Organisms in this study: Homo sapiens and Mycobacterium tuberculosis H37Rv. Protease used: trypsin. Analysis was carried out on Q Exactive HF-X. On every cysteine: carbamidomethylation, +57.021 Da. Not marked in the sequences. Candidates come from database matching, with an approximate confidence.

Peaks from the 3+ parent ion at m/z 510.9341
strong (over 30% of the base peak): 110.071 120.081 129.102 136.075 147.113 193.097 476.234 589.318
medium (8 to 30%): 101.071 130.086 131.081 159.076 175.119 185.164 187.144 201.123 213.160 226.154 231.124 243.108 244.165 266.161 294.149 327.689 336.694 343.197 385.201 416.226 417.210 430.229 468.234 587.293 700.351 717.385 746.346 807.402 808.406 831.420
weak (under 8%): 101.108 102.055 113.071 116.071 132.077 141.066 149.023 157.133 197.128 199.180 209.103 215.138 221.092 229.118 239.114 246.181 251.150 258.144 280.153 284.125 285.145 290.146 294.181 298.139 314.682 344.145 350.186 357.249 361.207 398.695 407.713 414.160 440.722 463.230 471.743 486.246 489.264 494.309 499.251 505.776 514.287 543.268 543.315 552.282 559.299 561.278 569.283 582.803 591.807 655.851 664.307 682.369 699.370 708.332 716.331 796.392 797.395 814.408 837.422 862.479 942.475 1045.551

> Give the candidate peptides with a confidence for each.
1. GYKHTLNQIDS[Formyl]VK | 0.90

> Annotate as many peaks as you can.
{"101.071": "imm Q", "101.108": "imm K", "110.071": "imm H", "129.102": "y1-H2O", "130.086": "y1-NH3", "136.075": "imm Y", "147.113": "y1", "187.144": "int TL-CO", "193.097": "a2", "197.128": "int TL-H2O", "201.123": "int ID-CO", "215.138": "int TL", "221.092": "b2", "229.118": "int ID", "239.114": "int HT", "243.108": "int NQ", "246.181": "y2", "266.161": "int KH", "285.145": "b5-H2O++", "294.149": "b5++", "343.197": "y3-H2O", "344.145": "int IDS[Formyl]", "350.186": "y6-H2O++", "361.207": "y3", "407.713": "b7++", "463.230": "b8-NH3++", "468.234": "b4-H2O", "471.743": "b8++", "476.234": "y4", "486.246": "b4", "559.299": "a5", "569.283": "b5-H2O", "582.803": "y10-H2O++", "587.293": "b5", "589.318": "y5", "591.807": "y10++", "655.851": "y11++", "682.369": "b6-H2O", "699.370": "y6-H2O", "700.351": "y6-NH3", "797.395": "b7-NH3", "831.420": "y7", "942.475": "b8", "1045.551": "y9"}

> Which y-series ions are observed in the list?
y1, y2, y3, y4, y5, y7, y9, y10 and y11.

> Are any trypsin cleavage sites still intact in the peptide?
The chain stayed uncut after K3, which makes 1.

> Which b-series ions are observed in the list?
b2, b4, b5, b7 and b8.